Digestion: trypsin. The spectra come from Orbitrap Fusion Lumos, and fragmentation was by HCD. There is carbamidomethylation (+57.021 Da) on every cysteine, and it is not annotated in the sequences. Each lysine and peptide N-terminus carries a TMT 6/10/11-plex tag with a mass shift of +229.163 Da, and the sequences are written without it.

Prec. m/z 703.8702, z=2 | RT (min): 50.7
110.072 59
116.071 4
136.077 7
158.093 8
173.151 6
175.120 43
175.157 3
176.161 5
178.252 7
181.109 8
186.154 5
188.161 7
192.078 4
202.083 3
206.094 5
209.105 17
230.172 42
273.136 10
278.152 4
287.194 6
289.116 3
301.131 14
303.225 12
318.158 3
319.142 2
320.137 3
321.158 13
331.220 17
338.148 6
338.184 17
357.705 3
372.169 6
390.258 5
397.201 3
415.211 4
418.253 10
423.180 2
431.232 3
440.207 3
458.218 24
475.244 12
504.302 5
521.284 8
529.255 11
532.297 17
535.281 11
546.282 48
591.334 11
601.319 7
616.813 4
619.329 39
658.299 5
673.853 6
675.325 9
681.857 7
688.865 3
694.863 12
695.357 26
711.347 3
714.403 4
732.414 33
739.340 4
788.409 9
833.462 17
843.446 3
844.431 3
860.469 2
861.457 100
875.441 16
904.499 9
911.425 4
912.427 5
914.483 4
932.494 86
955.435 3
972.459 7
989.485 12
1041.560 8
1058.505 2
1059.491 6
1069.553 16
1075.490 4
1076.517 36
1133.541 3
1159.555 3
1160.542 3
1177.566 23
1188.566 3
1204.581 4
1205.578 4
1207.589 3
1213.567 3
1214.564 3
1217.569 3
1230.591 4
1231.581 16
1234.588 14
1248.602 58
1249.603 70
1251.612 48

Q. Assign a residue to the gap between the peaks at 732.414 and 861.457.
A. Delta = 129.043; match: glutamate (E) (residue mass 129.043).

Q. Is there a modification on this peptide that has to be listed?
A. None to report.

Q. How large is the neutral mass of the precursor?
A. 1405.726 Da, from (m/z − 1.00728) × 2.

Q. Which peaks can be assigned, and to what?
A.
110.072: immonium H
136.077: immonium Y
158.093: y1-17
175.120: y1
181.109: int. AH-28
202.083: int. SN
209.105: int. AH
230.172: whole tag
273.136: int. HY-28
289.116: int. SNS
301.131: int. HY
303.225: a1
320.137: int. EAH-18
321.158: y2-17
331.220: b1
338.148: int. EAH
338.184: y2
372.169: int. AHY
390.258: a2
418.253: b2
458.218: y3-17
475.244: y3
504.302: a3
529.255: y4-17
532.297: b3
535.281: b8^2+
546.282: y4
591.334: a4
601.319: b4-18
616.813: b9^2+
619.329: b4
658.299: y5-17
675.325: y5
694.863: precursor-18^2+
695.357: precursor-17^2+
714.403: b5-18
732.414: b5
788.409: y6
833.462: a6
843.446: b6-18
844.431: b6-17
861.457: b6
875.441: y7
904.499: a7
914.483: b7-18
932.494: b7
972.459: y8-17
989.485: y8
1041.560: a8
1058.505: y9-18
1059.491: y9-17
1069.553: b8
1076.517: y9

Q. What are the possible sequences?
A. TSNSLEAHYR (confidence 99%)

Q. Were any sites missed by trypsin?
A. None present.

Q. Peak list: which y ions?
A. y1, y2, y3, y4, y5, y6, y7, y8 and y9.